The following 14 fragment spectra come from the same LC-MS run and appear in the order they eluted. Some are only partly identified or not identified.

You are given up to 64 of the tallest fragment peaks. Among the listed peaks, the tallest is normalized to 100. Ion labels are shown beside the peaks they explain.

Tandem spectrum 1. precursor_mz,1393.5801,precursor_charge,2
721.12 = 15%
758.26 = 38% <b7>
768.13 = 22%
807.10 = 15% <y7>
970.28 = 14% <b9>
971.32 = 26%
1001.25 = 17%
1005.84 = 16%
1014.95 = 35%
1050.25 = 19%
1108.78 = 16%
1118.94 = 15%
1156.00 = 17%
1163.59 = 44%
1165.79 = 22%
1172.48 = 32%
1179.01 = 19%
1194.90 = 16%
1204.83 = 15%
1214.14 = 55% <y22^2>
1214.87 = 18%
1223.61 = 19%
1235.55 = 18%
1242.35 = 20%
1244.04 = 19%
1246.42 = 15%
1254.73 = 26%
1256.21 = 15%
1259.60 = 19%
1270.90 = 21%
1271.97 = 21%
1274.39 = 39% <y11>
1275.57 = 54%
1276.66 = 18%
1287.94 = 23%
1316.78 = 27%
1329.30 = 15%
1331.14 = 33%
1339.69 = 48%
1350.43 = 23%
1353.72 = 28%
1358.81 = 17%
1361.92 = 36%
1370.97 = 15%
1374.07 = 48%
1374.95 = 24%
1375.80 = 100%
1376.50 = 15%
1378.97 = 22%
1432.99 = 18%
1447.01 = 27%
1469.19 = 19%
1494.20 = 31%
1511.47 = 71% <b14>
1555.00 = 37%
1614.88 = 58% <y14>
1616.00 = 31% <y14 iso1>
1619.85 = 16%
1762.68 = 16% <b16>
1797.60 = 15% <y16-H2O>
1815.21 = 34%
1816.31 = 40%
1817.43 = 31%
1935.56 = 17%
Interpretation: KDDAAWAPDSNPQDNHSEESDDVSR isolated at M+1 [tentative] or KDDAAWAPDSN(+0.98)PQDNHSEESDDVSR [speculative]
From protein: Uncharacterized protein (A0A220K8J2)
Position in protein: 65-89

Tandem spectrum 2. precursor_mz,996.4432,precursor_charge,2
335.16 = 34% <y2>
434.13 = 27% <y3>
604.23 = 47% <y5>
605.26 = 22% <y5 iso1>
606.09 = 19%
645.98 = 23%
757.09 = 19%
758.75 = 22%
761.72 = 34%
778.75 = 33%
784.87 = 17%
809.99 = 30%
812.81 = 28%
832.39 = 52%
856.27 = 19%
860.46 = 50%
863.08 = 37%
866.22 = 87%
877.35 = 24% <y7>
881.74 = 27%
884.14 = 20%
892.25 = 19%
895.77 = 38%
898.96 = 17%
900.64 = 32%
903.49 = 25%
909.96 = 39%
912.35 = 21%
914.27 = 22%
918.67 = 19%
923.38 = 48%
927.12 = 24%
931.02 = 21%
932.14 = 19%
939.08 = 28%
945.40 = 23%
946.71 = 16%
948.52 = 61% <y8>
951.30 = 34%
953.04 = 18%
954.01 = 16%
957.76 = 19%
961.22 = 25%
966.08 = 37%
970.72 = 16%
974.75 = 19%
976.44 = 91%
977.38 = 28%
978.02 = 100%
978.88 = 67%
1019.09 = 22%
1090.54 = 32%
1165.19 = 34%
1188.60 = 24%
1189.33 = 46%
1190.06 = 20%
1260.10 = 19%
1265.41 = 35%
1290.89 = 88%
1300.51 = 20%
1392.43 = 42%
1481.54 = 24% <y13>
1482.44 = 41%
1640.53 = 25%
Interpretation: YSSTAC(+57.02)GSQTAC(+57.02)IAVVC(+57.02)R isolated at M+1 [tentative]

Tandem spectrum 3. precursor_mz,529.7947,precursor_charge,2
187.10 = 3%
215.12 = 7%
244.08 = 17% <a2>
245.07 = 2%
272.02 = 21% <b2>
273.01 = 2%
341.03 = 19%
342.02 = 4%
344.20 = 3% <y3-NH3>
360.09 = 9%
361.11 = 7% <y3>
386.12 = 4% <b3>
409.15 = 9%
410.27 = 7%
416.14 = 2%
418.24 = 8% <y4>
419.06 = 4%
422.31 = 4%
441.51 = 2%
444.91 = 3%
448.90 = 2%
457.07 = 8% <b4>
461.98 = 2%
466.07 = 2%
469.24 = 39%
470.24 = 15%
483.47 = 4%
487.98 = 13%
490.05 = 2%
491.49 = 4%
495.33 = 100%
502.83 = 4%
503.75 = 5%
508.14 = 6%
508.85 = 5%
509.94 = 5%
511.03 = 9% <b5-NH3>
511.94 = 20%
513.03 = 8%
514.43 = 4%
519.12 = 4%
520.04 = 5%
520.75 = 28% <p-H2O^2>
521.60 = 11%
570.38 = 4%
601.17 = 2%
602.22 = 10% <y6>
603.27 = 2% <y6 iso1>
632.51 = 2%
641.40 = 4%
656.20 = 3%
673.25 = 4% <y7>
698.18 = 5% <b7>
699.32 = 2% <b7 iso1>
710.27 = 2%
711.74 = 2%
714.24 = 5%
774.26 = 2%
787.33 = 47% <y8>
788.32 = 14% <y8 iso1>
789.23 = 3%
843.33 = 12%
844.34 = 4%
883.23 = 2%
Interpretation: (+57.02)-DVNAAIGTIK [tentative]

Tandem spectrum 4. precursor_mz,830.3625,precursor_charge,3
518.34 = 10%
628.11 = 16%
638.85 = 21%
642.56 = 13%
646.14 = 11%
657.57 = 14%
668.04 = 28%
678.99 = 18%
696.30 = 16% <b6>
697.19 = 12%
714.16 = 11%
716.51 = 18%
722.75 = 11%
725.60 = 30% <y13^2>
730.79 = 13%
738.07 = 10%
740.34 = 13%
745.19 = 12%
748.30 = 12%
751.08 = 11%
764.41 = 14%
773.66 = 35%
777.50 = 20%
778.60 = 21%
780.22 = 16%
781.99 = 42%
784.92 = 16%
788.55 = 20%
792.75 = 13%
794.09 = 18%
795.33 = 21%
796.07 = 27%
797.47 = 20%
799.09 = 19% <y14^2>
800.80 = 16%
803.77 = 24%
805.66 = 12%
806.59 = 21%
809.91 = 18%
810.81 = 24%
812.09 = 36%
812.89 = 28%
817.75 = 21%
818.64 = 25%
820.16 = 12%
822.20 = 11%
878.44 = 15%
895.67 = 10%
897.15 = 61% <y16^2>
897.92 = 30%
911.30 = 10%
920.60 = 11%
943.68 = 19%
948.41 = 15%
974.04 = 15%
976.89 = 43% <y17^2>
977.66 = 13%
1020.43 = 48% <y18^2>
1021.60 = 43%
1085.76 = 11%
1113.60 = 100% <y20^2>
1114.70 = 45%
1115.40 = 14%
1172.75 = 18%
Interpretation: VYGESC(+57.02)PVFC(+57.02)PSHYSPVC(+57.02)GASK isolated at M+1 [good]
Mods: carbamidomethylation on C6, carbamidomethylation on C10 and carbamidomethylation on C18
Calculated monoisotopic mass: 2487.0657 Da
Intensity explained: 23%

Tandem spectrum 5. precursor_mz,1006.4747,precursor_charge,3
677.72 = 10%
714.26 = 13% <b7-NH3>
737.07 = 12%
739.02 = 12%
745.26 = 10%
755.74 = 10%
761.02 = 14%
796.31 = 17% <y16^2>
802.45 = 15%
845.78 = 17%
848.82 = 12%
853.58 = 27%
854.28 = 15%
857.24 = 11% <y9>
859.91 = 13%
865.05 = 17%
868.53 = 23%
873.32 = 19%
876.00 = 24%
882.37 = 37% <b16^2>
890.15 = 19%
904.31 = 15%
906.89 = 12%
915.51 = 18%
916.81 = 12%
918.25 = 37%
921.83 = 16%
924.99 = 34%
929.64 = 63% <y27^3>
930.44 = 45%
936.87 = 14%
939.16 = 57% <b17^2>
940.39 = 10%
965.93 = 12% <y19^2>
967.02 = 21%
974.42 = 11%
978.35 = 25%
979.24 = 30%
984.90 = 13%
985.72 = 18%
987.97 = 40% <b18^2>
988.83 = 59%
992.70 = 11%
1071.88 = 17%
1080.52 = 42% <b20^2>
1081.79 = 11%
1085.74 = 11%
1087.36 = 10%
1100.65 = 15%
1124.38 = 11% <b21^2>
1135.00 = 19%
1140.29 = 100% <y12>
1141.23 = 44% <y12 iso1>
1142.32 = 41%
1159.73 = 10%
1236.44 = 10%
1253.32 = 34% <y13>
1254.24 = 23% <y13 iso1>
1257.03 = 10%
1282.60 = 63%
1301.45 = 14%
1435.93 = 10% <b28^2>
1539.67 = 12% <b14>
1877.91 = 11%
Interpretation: TETRDGAPEEIILNSHLPADSSGGDGSYK isolated at M+1 [good]
Mods: none
Calculated monoisotopic mass: 3015.4058 Da
Intensity explained: 37%
From protein: Uncharacterized protein (A0A220K8I7)
Position in protein: 381-409

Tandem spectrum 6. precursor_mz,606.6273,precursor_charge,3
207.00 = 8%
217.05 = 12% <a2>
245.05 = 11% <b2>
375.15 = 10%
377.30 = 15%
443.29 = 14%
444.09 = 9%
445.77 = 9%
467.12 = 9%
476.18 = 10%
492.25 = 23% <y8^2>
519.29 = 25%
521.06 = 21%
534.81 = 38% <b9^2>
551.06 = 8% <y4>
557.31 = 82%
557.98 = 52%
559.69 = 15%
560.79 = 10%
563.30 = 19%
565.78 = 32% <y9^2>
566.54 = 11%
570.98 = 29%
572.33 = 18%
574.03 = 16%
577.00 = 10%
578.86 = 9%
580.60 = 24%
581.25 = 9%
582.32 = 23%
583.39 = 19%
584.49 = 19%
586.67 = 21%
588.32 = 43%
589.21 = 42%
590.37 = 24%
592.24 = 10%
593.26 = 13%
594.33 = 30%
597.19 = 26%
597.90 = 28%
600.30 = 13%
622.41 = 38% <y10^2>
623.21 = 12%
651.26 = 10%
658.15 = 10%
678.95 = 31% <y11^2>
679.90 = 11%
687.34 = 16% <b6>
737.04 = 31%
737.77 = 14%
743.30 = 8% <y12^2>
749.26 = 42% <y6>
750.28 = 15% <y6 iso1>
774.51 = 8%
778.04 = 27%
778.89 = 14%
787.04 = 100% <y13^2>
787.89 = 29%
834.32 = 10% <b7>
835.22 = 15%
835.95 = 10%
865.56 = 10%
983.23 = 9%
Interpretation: FPSEILFPHPTESC(+57.02)R isolated at M+1 [firm]
Mods: carbamidomethylation on C14
Calculated monoisotopic mass: 1815.8614 Da
Intensity explained: 29%
From protein: Uncharacterized protein (A0A220K8N2)
Position in protein: 462-476

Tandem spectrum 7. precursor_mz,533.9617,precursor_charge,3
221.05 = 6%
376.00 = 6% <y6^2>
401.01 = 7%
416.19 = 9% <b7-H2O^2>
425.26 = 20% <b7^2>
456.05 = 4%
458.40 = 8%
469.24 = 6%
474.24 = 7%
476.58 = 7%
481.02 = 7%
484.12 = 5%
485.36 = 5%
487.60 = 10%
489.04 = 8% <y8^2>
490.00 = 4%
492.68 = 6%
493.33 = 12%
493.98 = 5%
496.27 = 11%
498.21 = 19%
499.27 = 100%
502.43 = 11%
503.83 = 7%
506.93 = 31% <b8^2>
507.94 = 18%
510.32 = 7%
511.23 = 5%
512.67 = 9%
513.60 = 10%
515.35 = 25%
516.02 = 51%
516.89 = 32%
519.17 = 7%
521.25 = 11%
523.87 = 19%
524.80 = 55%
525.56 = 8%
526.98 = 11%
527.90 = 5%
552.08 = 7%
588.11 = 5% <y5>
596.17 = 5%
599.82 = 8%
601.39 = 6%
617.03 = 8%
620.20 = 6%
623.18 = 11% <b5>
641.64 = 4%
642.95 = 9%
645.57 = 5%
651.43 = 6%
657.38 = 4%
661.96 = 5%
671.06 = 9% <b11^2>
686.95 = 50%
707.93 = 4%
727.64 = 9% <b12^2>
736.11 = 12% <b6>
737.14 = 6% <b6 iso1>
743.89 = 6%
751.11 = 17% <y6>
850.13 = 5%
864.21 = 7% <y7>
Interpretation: (+57.02)-HIEADIIYTNLIK [tentative]

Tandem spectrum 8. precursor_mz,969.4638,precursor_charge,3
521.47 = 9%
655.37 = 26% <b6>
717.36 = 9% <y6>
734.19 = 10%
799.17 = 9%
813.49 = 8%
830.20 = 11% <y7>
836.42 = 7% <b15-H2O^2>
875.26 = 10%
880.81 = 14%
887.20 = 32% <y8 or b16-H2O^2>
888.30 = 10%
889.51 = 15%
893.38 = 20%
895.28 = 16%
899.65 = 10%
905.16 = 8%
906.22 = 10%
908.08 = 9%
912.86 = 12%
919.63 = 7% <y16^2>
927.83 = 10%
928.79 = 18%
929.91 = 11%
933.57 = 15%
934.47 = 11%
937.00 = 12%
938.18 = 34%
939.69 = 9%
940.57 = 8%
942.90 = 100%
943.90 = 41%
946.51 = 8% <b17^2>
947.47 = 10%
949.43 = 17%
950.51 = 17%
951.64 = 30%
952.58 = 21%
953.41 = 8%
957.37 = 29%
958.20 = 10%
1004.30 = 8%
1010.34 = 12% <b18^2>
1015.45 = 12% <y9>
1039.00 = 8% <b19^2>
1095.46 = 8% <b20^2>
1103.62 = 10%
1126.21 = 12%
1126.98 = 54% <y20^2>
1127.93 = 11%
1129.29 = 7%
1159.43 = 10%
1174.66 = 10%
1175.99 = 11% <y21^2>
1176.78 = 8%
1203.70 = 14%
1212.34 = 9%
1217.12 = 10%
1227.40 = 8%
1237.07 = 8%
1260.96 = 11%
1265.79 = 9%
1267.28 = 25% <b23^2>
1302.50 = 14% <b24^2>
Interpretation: (+57.02)-VDKGVVPLFGSEDEC(+57.02)TTQGLDDLAQR [speculative]

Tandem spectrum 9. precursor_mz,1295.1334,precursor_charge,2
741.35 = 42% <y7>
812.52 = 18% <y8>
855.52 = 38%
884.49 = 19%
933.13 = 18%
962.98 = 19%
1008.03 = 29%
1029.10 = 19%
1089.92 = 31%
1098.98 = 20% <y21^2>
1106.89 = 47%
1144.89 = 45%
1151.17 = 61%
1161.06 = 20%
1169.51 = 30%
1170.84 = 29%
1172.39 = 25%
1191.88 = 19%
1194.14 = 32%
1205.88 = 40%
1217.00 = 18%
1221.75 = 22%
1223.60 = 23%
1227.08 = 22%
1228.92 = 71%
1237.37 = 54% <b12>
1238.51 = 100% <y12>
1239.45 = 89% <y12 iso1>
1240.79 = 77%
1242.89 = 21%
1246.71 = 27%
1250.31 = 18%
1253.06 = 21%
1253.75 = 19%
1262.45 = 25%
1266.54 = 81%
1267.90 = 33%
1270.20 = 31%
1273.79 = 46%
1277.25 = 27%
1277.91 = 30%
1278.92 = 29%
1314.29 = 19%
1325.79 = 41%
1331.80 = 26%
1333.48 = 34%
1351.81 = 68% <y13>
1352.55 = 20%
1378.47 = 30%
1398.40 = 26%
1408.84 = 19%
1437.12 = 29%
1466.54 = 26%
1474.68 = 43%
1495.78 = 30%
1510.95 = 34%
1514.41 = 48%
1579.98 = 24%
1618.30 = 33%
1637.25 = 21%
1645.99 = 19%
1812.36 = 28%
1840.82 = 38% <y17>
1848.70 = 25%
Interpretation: SGSC(+57.02)PASTC(+57.02)TLDLPEEAAPLISIAK isolated at M+1 [good]
Mods: carbamidomethylation on C4 and carbamidomethylation on C9
Calculated monoisotopic mass: 2587.2510 Da
Intensity explained: 20%

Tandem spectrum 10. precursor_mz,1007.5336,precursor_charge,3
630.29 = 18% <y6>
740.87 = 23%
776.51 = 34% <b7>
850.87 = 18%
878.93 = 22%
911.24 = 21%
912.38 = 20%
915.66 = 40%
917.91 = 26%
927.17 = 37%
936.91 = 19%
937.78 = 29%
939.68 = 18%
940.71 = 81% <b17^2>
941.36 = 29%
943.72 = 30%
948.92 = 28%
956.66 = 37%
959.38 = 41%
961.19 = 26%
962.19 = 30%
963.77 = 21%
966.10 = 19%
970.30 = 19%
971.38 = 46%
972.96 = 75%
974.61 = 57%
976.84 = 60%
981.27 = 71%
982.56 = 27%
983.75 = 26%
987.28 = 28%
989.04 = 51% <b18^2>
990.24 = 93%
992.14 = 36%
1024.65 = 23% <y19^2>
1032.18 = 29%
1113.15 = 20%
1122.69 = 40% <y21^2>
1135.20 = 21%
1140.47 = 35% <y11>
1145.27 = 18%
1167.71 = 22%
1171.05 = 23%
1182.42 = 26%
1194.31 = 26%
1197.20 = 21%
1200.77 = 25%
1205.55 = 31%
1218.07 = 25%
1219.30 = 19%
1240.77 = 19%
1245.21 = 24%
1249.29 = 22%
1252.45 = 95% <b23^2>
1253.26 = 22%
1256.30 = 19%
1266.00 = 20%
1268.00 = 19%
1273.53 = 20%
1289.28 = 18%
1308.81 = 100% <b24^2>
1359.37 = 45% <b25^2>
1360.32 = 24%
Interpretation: LLHGELIPVEITAAC(+57.02)FDPGDQLLLTGAR isolated at M+1 [tentative]

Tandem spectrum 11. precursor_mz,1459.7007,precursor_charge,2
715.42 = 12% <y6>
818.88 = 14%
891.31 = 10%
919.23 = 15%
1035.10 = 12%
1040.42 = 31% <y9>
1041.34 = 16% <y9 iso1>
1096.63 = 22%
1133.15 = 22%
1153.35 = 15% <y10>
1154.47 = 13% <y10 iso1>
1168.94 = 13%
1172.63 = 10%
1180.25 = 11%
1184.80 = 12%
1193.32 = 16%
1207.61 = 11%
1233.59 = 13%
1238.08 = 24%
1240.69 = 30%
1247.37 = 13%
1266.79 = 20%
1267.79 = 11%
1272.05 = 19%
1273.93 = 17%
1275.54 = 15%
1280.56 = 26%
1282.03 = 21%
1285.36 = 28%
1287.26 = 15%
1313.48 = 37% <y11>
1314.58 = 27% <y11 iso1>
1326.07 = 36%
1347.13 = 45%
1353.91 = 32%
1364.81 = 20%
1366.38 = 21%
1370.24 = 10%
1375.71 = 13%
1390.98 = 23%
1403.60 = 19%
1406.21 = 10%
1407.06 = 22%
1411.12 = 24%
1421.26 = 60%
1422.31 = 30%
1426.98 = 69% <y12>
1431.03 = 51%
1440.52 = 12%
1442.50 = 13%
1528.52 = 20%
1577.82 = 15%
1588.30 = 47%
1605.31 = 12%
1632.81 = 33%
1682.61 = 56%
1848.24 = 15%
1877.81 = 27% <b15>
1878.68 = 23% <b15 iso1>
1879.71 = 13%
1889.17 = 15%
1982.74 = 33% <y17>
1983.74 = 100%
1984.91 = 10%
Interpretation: VYWVC(+57.02)NLPGESWIC(+57.02)LPDLTPDQVR isolated at M+1 [tentative] or VYWVC(+57.02)N(+0.98)LPGESWIC(+57.02)LPDLTPDQVR [speculative]

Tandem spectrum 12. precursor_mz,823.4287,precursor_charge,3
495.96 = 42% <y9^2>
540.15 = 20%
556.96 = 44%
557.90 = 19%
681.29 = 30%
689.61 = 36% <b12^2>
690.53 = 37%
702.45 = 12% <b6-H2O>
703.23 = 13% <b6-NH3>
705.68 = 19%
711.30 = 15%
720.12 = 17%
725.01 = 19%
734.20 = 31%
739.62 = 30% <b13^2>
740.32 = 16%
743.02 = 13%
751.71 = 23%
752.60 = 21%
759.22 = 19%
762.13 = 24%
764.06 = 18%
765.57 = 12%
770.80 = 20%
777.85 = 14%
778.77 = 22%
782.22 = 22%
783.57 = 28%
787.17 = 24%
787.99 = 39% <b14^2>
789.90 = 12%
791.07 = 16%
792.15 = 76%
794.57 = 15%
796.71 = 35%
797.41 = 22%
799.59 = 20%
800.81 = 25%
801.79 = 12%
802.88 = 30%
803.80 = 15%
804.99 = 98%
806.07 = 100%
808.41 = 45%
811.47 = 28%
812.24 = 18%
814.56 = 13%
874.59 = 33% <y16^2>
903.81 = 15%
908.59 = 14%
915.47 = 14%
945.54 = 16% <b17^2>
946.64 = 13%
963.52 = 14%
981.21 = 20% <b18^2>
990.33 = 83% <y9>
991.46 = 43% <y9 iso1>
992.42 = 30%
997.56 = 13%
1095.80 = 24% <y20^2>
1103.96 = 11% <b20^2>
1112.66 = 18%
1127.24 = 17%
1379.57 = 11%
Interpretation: NYEVTIPLYDAVVPEVSAFVNK isolated at M+1 [tentative]

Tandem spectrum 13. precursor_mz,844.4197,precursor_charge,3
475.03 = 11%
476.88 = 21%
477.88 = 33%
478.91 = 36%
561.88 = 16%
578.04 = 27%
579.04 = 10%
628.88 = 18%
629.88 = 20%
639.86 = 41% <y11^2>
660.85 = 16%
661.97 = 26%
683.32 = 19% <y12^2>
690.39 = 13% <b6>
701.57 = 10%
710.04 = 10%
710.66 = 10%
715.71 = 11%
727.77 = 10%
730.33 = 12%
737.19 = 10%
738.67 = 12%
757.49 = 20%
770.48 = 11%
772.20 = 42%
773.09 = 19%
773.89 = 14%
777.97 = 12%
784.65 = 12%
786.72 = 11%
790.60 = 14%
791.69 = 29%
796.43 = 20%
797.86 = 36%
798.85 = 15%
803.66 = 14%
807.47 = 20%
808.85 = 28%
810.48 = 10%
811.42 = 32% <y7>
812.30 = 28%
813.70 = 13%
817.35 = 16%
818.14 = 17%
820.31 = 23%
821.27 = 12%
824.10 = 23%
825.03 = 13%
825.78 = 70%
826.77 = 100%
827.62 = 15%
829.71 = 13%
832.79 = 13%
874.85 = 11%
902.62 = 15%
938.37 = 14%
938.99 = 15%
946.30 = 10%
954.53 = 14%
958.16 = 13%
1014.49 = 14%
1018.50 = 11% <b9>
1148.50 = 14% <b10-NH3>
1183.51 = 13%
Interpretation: INYLGEDNVFSPEQITAMLFTK isolated at M+1 [tentative]

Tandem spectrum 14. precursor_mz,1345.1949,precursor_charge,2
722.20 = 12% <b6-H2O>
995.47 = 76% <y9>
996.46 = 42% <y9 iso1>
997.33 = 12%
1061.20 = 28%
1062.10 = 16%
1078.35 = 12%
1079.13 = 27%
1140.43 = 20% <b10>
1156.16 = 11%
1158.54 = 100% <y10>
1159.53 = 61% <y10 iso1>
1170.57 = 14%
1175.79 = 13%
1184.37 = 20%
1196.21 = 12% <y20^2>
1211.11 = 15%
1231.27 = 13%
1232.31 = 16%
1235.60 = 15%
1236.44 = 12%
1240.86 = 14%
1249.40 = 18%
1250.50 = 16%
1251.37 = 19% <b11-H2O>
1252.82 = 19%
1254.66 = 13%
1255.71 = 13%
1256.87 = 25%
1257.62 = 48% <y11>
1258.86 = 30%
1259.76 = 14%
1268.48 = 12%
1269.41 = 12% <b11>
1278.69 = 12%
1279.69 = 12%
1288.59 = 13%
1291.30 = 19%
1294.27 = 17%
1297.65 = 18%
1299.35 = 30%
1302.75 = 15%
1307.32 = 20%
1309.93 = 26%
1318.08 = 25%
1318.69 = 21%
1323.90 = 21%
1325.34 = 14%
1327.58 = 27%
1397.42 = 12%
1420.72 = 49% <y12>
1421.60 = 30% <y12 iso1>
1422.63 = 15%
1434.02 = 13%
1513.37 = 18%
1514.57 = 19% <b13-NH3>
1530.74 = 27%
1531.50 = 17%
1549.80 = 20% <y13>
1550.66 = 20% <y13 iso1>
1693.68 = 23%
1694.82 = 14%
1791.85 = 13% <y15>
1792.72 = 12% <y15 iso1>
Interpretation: QAVYN(+0.98)YSAELEYVYPLALLVDVR [fair] or QAVYNYSAELEYVYPLALLVDVR isolated at M+1 [speculative]

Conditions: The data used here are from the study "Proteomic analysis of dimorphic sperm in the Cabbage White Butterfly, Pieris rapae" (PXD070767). Organism(s): Pieris rapae rapae. The study characterizes the sperm proteome of the Cabbage White butterfly, comparing fertilizing eupyrene sperm with anucleate apyrene sperm. Sperm morphs were separated by panning from wild-caught adult males, pooled three males per biological replicate (six per morph), and analyzed label-free with technical replicates. Sample details: health: wild-caught adult male. The protease used was trypsin. MS instrument: Orbitrap Fusion Lumos | fragmentation: CID. Fragment m/z values are accurate only to about 0.5.